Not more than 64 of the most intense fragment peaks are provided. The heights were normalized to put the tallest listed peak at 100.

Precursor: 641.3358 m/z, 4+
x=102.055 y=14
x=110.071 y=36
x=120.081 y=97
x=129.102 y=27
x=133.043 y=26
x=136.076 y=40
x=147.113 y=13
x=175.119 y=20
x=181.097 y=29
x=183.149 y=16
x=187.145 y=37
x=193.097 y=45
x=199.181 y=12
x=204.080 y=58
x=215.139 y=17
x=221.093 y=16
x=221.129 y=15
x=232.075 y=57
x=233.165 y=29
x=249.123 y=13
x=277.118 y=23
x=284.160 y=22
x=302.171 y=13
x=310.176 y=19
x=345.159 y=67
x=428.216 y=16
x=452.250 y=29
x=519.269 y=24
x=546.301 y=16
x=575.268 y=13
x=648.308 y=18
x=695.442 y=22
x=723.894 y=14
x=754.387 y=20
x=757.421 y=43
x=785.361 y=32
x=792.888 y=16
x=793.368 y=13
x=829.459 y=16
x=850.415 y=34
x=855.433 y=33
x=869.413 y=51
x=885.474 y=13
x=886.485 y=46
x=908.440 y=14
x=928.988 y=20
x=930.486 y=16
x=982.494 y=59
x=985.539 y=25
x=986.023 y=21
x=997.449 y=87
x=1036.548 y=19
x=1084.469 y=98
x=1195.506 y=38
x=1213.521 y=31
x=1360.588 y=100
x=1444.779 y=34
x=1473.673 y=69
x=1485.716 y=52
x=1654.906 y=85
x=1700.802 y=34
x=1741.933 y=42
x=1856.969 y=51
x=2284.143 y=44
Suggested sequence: C(cam)ALFTLDSPITDKDVLQVHVYK, 0.90
Formula: C116H184N28O35S | Theoretical neutral mass: 2561.3200 Da | Explained intensity: 34% | Backbone bonds with an ion: 10 of 21 | Precursor neutral mass: 2561.314 Da | Residues the ladder does not order: C1-A2, F4-T5, P9-I10, T11-V18, H19-V20
Peak assignments: imm. F 120.081, y14 1654.906, b3 345.159, a2 204.080, b2 232.075, y16 1856.969, y15 1741.933, imm. Y 136.076, imm. H 110.071, y12 1444.779, y1-H2O 129.102, a1 133.043, y17++ 985.539, y16++ 928.988, y2 310.176, y4 546.301, b5-H2O 575.268, y1 147.113

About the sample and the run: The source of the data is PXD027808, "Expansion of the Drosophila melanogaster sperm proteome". Biological source: Drosophila melanogaster. Sperm in LDS buffer with reducing agent, 1D SDS-PAGE, in-gel trypsin digestion; nano C18 EASY-spray column, 120 min acetonitrile gradient; Q Exactive, data-dependent Top 20 MS/MS. Digest: trypsin. Instrument used: Q Exactive.